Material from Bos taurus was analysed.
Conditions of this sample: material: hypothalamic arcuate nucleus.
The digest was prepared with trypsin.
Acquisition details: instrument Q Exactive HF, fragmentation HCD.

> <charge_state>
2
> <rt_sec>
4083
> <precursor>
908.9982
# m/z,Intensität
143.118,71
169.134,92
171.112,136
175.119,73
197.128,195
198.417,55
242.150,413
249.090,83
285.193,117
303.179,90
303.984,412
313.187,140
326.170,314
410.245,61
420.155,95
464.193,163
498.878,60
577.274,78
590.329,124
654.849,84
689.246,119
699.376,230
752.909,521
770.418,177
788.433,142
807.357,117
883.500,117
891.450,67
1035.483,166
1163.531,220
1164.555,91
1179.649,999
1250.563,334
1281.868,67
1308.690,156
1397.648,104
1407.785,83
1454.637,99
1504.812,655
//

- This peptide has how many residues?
  18 residues.

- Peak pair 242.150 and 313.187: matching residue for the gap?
  Peak-to-peak difference 71.037; matches alanine (A), residue mass 71.037.

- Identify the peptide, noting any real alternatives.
  1. AVAAPVEPAQLAGPELQR	very strong

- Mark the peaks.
  175.119: y1 +R; 303.179: y2 +Q; 699.376: y6; 770.418: y7 +A; 883.500: y8 +L; 1179.649: y11 +PAQ; 590.329: y11++; 1308.690: y12 +E; 654.849: y12++; 1504.812: y14 +PV; 752.909: y14++; 788.433: y15++ +A; 171.112: b2 +AV; 242.150: b3 +A; 313.187: b4 +A; 410.245: b5 +P; 143.118: a2; 285.193: a4; 169.134: internal PV-CO; 197.128: internal PV; 326.170: internal PVE

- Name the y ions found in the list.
  y1, y2, y6, y7, y8, y11, y12, y14 and y15.

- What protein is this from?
  Peptide deformylase (PDF, F1N5S7), residues 78 to 95.